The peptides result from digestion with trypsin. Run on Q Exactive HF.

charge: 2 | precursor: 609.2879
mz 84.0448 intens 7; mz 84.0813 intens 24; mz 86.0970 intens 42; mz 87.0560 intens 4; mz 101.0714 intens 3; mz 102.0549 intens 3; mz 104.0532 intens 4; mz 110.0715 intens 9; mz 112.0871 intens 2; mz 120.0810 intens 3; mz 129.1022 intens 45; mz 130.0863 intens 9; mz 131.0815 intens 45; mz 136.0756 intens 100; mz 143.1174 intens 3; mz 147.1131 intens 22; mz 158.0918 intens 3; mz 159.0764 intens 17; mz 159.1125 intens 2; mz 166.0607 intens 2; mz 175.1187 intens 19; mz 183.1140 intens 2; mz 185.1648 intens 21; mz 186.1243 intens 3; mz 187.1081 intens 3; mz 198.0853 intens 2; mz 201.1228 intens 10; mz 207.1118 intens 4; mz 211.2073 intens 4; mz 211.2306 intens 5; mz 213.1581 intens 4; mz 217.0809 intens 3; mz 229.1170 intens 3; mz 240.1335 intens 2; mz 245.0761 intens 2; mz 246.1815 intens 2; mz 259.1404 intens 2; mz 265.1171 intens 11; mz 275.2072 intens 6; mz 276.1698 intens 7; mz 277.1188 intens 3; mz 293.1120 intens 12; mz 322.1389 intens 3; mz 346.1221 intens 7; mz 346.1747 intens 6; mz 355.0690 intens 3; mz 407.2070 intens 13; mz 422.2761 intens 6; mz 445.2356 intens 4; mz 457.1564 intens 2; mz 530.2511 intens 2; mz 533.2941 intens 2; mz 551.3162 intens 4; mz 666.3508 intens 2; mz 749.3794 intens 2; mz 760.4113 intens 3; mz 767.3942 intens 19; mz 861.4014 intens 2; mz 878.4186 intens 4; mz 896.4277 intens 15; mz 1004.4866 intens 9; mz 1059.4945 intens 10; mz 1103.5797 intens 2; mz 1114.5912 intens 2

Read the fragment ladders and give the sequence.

A precursor at m/z 609.2879 with charge 2+ means a neutral mass of 1216.561 Da.

The y series goes from the C-terminus, and its starting value is water plus a proton (19.018):
y1 147.1131: +128.0953 = K
y2 275.2072: +128.0941 = K
y3 422.2761: +147.0689 = F
y4 551.3162: +129.0401 = E
y5 666.3508: +115.0346 = D
y6 767.3942: +101.0434 = T
y7 896.4277: +129.0335 = E
y8 1059.4945: +163.0668 = Y
Last y -> MH+ (whole peptide): 158.07 = a gap that may be A + S, or G + T (this step gives no order)

b-ion ladder, read starting at the N-terminus, from a single proton (1.007):
b2 159.0764: +158.0691 = a gap that may be A + S, or G + T (this step gives no order)
b3 322.1389: +163.0625 = Y

The steps fix [158.0691 Da]YETDEFKK, where a mass stands for residues that they leave open.

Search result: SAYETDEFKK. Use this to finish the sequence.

SA weighs 158.069, for the gap of 158.0691.
Calculated mass 1216.561 Da; observed 1216.561 Da.

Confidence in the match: high
Peak assignments: {"136.0756": "imm Y", "129.1022": "y1-H2O+", "131.0815": "a2+", "84.0813": "imm K-NH3", "147.1131": "y1+", "767.3942": "y6+", "159.0764": "b2+", "896.4277": "y7+", "293.1120": "int(YE)", "265.1171": "int(YE-CO)", "1059.4945": "y8+", "130.0863": "y1-NH3+", "276.1698": "int(FK)", "84.0448": "imm E-H2O", "346.1221": "int(ETD)", "422.2761": "y3+", "275.2072": "y2+", "551.3162": "y4+", "878.4186": "y7-H2O+", "217.0809": "int(TD)", "277.1188": "int(EF)", "120.0810": "imm F", "322.1389": "b3+", "102.0549": "imm E", "245.0761": "int(DE)", "530.2511": "y8++", "749.3794": "y6-H2O+", "666.3508": "y5+"}